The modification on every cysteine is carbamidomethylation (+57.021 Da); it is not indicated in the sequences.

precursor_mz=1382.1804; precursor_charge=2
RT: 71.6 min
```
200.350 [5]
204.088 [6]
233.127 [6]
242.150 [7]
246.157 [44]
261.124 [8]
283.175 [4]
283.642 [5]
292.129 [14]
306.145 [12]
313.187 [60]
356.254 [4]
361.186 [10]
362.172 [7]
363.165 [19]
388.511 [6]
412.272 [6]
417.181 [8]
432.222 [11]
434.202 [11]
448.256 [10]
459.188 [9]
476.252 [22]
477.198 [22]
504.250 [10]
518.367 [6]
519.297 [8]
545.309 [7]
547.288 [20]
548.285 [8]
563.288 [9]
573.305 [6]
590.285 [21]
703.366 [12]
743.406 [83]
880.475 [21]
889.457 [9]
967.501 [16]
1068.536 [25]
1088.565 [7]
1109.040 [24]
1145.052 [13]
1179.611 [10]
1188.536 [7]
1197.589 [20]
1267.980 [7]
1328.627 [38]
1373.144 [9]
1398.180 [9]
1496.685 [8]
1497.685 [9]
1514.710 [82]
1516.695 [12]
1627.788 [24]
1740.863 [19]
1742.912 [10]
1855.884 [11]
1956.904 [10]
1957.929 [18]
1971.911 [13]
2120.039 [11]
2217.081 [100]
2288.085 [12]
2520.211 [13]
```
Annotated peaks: 2217.081 (y19) | 743.406 (y7) | 1514.710 (y13) | 313.187 (b3) | 246.157 (y2) | 1328.627 (y12) | 1068.536 (y10) | 1109.040 (y19^2+) | 1627.788 (y14) | 477.198 (int. PYTD) | 476.252 (b4) | 880.475 (y8) | 590.285 (int. PYTDL) | 1197.589 (y11) | 547.288 (b5) | 363.165 (int. QYA) | 1740.863 (y15) | 967.501 (y9) | 292.129 (int. QY) | 2288.085 (y20) | 703.366 (int. PYTDLI) | 432.222 (y4) | 1855.884 (y16) | 2120.039 (y18) | 361.186 (y3) | 448.256 (a4) | 1497.685 (y13-17) | 261.124 (int. PY) | 1496.685 (y13-18) | 519.297 (a5) | 362.172 (int. PYT) | 242.150 (int. IQ) | 545.309 (y5) | 233.127 (int. PY-28)
Putative peptide: AIQYAPYTDLIWMETSHPTIADAR
Match confidence: 99%
Next best: none
Modifications: none
Molecular formula: C125H187N31O38S
Monoisotopic mass: 2762.3374 Da
Matched intensity: 76%
Backbone bonds with an ion: 18 of 23
Stretches of unproven order: A1-Q3, Y7-T8, P18-T19, A23-R24

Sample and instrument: The digest was prepared with trypsin. How were the ions fragmented? By HCD.